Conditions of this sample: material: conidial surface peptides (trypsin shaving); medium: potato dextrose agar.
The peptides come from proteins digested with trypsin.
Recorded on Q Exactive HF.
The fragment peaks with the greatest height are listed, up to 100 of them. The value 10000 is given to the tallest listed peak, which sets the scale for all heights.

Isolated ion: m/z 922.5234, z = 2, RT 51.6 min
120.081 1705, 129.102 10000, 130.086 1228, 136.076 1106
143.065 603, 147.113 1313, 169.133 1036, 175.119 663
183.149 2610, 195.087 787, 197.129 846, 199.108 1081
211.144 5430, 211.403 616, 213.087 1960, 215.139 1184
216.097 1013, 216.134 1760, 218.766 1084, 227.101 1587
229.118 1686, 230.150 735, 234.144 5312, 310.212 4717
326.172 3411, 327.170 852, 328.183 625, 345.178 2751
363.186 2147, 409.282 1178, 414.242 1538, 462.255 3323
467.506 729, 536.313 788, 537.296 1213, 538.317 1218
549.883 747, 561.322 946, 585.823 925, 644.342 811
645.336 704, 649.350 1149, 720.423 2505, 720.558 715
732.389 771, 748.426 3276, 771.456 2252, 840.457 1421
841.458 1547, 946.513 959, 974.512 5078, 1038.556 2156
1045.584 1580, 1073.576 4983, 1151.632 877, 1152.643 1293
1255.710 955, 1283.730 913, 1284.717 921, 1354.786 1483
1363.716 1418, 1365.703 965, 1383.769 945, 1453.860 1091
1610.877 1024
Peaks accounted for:
147.113 y1
234.144 y2
363.186 y3
462.255 y4
561.322 y5
771.456 y7
195.087 b2
649.350 b6
748.426 b7
974.512 b9
1073.576 b10
537.296 b10 2+
585.823 b11 2+
1283.730 b12
1610.877 b15
129.102 y1-H2O
130.086 y1-NH3
216.134 y2-H2O
345.178 y3-H2O
414.242 b8-H2O 2+
1152.643 b11-H2O
840.457 b16-H2O 2+
720.423 a7
1045.584 a10
310.212 internal VPL
326.172 internal VPE
409.282 internal VPLV
Call: GHRIANVPEVPLVVESK, probability 99%
Modifications: none | Chemical formula: C82H138N24O24 | Precursor error: +0.4 ppm | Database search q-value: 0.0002 | Order not fixed by the main ion series: G1-H2, R3-N6, P8-E9